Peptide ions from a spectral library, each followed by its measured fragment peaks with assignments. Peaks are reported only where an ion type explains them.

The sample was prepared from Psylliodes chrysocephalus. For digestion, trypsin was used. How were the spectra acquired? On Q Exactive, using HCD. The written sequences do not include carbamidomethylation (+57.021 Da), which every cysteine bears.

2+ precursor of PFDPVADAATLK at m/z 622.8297
86.097 | 78 immonium L/I
120.081 | 19 immonium F
129.102 | 15 y1-H2O+
130.086 | 9 y1-NH3+
147.113 | 19 y1+
217.134 | 100 a2+
245.128 | 40 b2+
260.195 | 4 y2+
360.155 | 81 b3+
361.242 | 8 y3+
383.191 | 12 internal DPVA
432.280 | 7 y4+
443.254 | 11 y9++
454.229 | 4 internal PVADA
503.319 | 11 y5+
609.298 | 10 b6-H2O+
618.348 | 3 y6+
689.383 | 18 y7+
788.445 | 7 y8+
795.356 | 3 b8-H2O+
885.505 | 79 y9+
1000.531 | 47 y10+
1080.520 | 20 b11-H2O+
1147.594 | 18 y11+
Reliability: 99%